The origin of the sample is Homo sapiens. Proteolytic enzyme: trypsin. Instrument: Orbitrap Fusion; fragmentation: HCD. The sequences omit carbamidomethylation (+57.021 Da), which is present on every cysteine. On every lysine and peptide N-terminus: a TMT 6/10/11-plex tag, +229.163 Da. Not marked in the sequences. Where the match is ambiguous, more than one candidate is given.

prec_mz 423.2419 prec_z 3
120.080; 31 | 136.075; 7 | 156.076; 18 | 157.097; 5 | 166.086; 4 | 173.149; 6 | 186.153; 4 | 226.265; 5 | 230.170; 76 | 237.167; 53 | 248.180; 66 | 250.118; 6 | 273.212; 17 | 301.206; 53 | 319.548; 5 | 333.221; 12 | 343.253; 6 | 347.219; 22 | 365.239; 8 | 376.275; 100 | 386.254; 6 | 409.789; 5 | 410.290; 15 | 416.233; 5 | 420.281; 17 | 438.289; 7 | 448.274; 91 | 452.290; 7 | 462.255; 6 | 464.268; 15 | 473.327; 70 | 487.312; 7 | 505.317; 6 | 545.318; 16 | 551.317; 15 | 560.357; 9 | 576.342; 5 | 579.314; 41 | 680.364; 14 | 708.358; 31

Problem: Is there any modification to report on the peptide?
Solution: No, none to report.

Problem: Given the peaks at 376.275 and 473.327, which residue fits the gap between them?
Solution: With a residue mass of 97.053, proline (P) matches the gap of 97.052.

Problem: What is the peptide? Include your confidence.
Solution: AFMESPK (99%)

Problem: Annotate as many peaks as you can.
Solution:
  120.080 Imm-F
  230.170 tag ion
  237.167 y2(2+)
  273.212 a1
  301.206 b1
  376.275 y1
  420.281 a2
  448.274 b2
  473.327 y2
  551.317 a3
  560.357 y3
  579.314 b3
  680.364 a4
  708.358 b4

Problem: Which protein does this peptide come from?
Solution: Proliferation marker protein Ki-67 (MKI67, P46013), residues 1675 to 1681.

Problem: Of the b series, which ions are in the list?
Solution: b1, b2, b3 and b4.